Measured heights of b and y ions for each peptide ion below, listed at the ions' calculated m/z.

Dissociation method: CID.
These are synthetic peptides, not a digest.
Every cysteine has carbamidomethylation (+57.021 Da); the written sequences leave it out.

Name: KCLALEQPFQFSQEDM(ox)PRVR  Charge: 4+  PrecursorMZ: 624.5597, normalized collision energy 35
175.119	1 [y(1)],
225.464	1 [y(5)+++],
237.131	1 [b(4)++],
264.174	1 [y(4)++],
274.187	1 [y(2)],
289.133	1 [b(2)],
293.673	1 [b(5)++],
337.692	2 [y(5)++],
349.506	1 [y(8)+++],
358.194	7 [b(6)++],
395.205	1 [y(6)++],
402.217	3 [b(3)],
422.223	12 [b(7)++],
427.540	1 [y(10)+++],
430.288	1 [y(3)],
459.727	2 [y(7)++],
470.226	9 [y(11)+++],
470.750	9 [b(8)++],
473.254	7 [b(4)],
519.249	1 [y(12)+++],
523.756	4 [y(8)++],
527.341	1 [y(4)],
544.284	8 [b(9)++],
551.600	35 [y(13)+++],
567.272	16 [y(9)++],
586.338	16 [b(5)],
594.286	11 [y(14)+++],
637.300	2 [y(15)+++],
640.806	31 [y(10)++],
674.377	3 [y(5)],
674.995	3 [y(16)+++],
681.847	3 [b(11)++],
698.674	3 [y(17)+++],
704.836	35 [y(11)++],
715.381	14 [b(6)],
725.363	3 [b(12)++],
736.369	3 [y(18)+++],
741.350	4 [b(18)+++],
774.373	2 [b(19)+++],
778.370	10 [y(12)++],
789.393	22 [b(13)++],
789.404	22 [y(6)],
789.712	22 [y(19)+++],
826.896	100 [y(13)++],
843.439	24 [b(7)],
853.914	3 [b(14)++],
890.925	4 [y(14)++],
911.427	1 [b(15)++],
918.446	1 [y(7)],
940.492	1 [b(8)],
955.447	1 [y(15)++],
984.945	1 [b(16)++],
1033.472	1 [b(17)++],
1046.505	1 [y(8)],
1047.507	1 [y(17)++],
1087.560	1 [b(9)],
1111.522	1 [b(18)++],
1133.537	1 [y(9)],
1215.619	1 [b(10)],
1362.688	1 [b(11)],
1555.732	1 [y(12)],
1577.778	1 [b(13)]

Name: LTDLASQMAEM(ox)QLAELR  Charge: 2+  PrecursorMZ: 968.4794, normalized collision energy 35
288.203	18 [y(2)],
330.166	4 [b(3)],
417.246	48 [y(3)],
443.250	4 [b(4)],
488.283	57 [y(4)],
503.255	1 [y(8)++],
514.287	14 [b(5)],
601.319	35 [b(6)],
601.367	35 [y(5)],
604.294	2 [y(10)++],
668.323	1 [y(11)++],
711.839	19 [y(12)++],
729.378	55 [b(7)],
729.425	55 [y(6)],
747.358	3 [y(13)++],
803.900	7 [y(14)++],
860.418	35 [b(8)],
861.413	8 [y(15)++],
876.461	49 [y(7)],
911.937	1 [y(16)++],
931.455	24 [b(9)],
1005.503	59 [y(8)],
1060.498	18 [b(10)],
1076.541	100 [y(9)],
1207.533	92 [b(11)],
1207.581	92 [y(10)],
1335.592	53 [b(12)],
1335.640	53 [y(11)],
1422.672	71 [y(12)],
1448.676	66 [b(13)],
1493.709	21 [y(13)],
1519.713	76 [b(14)],
1648.756	65 [b(15)],
1721.820	1 [y(15)],
1761.840	53 [b(16)]

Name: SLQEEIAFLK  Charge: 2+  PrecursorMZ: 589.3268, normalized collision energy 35
201.123	9 [b(2)],
260.197	9 [y(2)],
296.197	1 [y(5)++],
329.182	6 [b(3)],
360.718	1 [y(6)++],
407.265	36 [y(3)],
425.239	1 [y(7)++],
458.225	6 [b(4)],
478.302	32 [y(4)],
489.269	100 [y(8)++],
545.811	4 [y(9)++],
591.386	1 [y(5)],
700.351	9 [b(6)],
720.429	18 [y(6)],
771.388	21 [b(7)],
849.472	43 [y(7)],
918.457	8 [b(8)],
977.530	38 [y(8)],
1031.541	11 [b(9)],
1090.614	1 [y(9)]

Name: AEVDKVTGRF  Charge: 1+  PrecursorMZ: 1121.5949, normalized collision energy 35
322.187	1 [y(2)],
379.209	1 [y(3)],
415.182	1 [b(4)],
480.257	1 [y(4)],
543.277	3 [b(5)],
579.325	2 [y(5)],
642.346	6 [b(6)],
707.420	100 [y(6)],
743.393	2 [b(7)],
800.415	1 [b(8)],
822.447	2 [y(7)],
921.515	33 [y(8)],
956.516	20 [b(9)],
1050.558	1 [y(9)]

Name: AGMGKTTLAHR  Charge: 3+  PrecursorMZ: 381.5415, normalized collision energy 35
129.066	19 [b(2)],
156.593	5 [y(2)++],
175.119	30 [y(1)],
192.111	6 [y(3)++],
223.115	3 [b(5)++],
248.653	16 [y(4)++],
260.106	3 [b(3)],
299.177	3 [y(5)++],
312.178	28 [y(2)],
317.128	3 [b(4)],
324.163	9 [b(7)++],
383.215	1 [y(3)],
413.748	30 [y(7)++],
416.223	9 [b(9)++],
442.259	89 [y(8)++],
445.223	6 [b(5)],
484.753	11 [b(10)++],
496.299	12 [y(4)],
507.779	58 [y(9)++],
536.290	100 [y(10)++],
546.270	1 [b(6)],
597.347	3 [y(5)],
647.318	17 [b(7)],
698.394	3 [y(6)],
760.402	7 [b(8)],
826.489	1 [y(7)],
831.439	2 [b(9)],
883.511	1 [y(8)]

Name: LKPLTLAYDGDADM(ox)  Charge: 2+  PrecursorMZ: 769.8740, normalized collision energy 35
242.186	7 [b(2)],
281.080	9 [y(2)],
339.239	1 [b(3)],
352.117	7 [y(3)],
369.250	1 [b(7)++],
452.323	3 [b(4)],
467.144	2 [y(4)],
508.295	1 [b(9)++],
524.166	15 [y(5)],
553.371	8 [b(5)],
594.319	2 [b(11)++],
629.838	1 [b(12)++],
639.193	25 [y(6)],
666.455	21 [b(6)],
687.351	27 [b(13)++],
713.332	5 [y(13)++],
737.492	52 [b(7)],
802.256	36 [y(7)],
873.293	33 [y(8)],
900.555	33 [b(8)],
986.377	19 [y(9)],
1015.582	35 [b(9)],
1072.604	5 [b(10)],
1087.425	15 [y(10)],
1187.631	20 [b(11)],
1200.509	1 [y(11)],
1258.668	22 [b(12)],
1297.562	100 [y(12)],
1373.695	36 [b(13)],
1425.657	1 [y(13)]

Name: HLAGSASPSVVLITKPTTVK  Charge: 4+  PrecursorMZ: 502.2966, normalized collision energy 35
147.113	1 [y(1)],
174.118	1 [y(3)++],
190.108	1 [b(4)++],
224.642	1 [y(4)++],
225.146	1 [y(6)+++],
233.624	1 [b(5)++],
246.181	1 [y(2)],
251.150	2 [b(2)],
269.143	2 [b(6)++],
273.168	1 [y(5)++],
312.659	18 [b(7)++],
322.187	1 [b(3)],
334.218	1 [y(9)+++],
337.216	1 [y(6)++],
347.229	1 [y(3)],
361.185	1 [b(8)++],
367.241	1 [y(10)+++],
379.209	1 [b(4)],
387.740	1 [y(7)++],
400.264	1 [y(11)+++],
404.701	1 [b(9)++],
429.275	1 [y(12)+++],
444.282	1 [y(8)++],
448.277	4 [y(4)],
454.235	1 [b(10)++],
461.625	100 [y(13)+++],
466.241	5 [b(5)],
487.952	5 [b(15)+++],
490.636	22 [y(14)+++],
500.824	1 [y(9)++],
503.769	1 [b(11)++],
514.315	1 [y(15)+++],
520.303	1 [b(16)+++],
537.278	23 [b(6)],
543.326	1 [y(16)+++],
545.329	4 [y(5)],
550.358	6 [y(10)++],
560.311	1 [b(12)++],
562.333	1 [y(17)+++],
586.012	1 [y(18)+++],
587.668	1 [b(18)+++],
599.892	6 [y(11)++],
616.854	2 [b(13)++],
624.310	24 [b(7)],
643.408	10 [y(12)++],
667.377	1 [b(14)++],
673.424	1 [y(6)],
691.935	90 [y(13)++],
721.363	1 [b(8)],
731.425	1 [b(15)++],
735.451	13 [y(14)++],
770.969	1 [y(15)++],
774.472	1 [y(7)],
779.951	1 [b(16)++],
808.395	1 [b(9)],
830.475	1 [b(17)++],
842.996	1 [y(17)++],
878.514	1 [y(18)++],
887.556	1 [y(8)],
907.463	1 [b(10)],
935.056	1 [y(19)++],
1000.640	1 [y(9)],
1006.532	1 [b(11)],
1099.708	1 [y(10)],
1119.616	1 [b(12)],
1198.777	1 [y(11)]

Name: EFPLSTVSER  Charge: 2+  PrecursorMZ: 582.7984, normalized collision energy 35
175.119	1 [y(1)],
277.118	5 [b(2)],
296.158	1 [y(5)++],
304.162	3 [y(2)],
339.674	1 [y(6)++],
374.171	1 [b(3)],
391.194	19 [y(3)],
396.217	1 [y(7)++],
444.743	100 [y(8)++],
487.255	1 [b(4)],
490.262	10 [y(4)],
518.277	1 [y(9)++],
574.287	4 [b(5)],
591.310	13 [y(5)],
675.335	1 [b(6)],
678.342	20 [y(6)],
774.403	1 [b(7)],
791.426	3 [y(7)],
861.435	1 [b(8)],
888.479	25 [y(8)],
990.478	1 [b(9)],
1035.547	1 [y(9)]